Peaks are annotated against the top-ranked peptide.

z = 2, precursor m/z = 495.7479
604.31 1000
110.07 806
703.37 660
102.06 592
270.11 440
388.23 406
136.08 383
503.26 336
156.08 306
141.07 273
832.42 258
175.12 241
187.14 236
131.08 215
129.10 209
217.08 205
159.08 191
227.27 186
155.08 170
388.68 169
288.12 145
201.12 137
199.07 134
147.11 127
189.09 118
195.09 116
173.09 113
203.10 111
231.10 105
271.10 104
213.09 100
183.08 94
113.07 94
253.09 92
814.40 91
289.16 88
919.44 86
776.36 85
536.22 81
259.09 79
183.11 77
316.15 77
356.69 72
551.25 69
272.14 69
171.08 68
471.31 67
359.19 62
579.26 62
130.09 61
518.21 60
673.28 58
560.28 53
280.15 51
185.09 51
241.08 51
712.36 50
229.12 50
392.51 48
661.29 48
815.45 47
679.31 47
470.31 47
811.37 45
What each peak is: 175.12 [y1 +R], 289.16 [y2 +N], 388.23 [y3 +V], 503.26 [y4 +D], 604.31 [y5 +T], 703.37 [y6 +V], 832.42 [y7 +E], 919.44 [y8 +S], 159.08 [b2 +AS], 288.12 [b3 +E], 272.14 [y2-NH3], 814.40 [y7-H2O], 141.07 [b2-H2O], 270.11 [b3-H2O], 131.08 [a2], 183.11 [VT-H2O internal], 189.09 [SE-CO internal], 199.07 [SE-H2O internal], 201.12 [VT internal], 217.08 [SE internal], 229.12 [EV internal], 316.15 [SEV internal], 102.06 [imm(E)]
Call: ASEVTDVNR
Reliability: very strong, 99%
Formula: C39H67N13O17; Calculated monoisotopic mass: 989.4778 Da; Explained intensity: 55%; Bonds covered: 8 of 8; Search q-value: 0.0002; Observed mass: 989.481 Da; Order not fixed by the main ion series: none

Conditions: Proteins were cut into peptides with trypsin. Tandem mass spectra were obtained by HCD.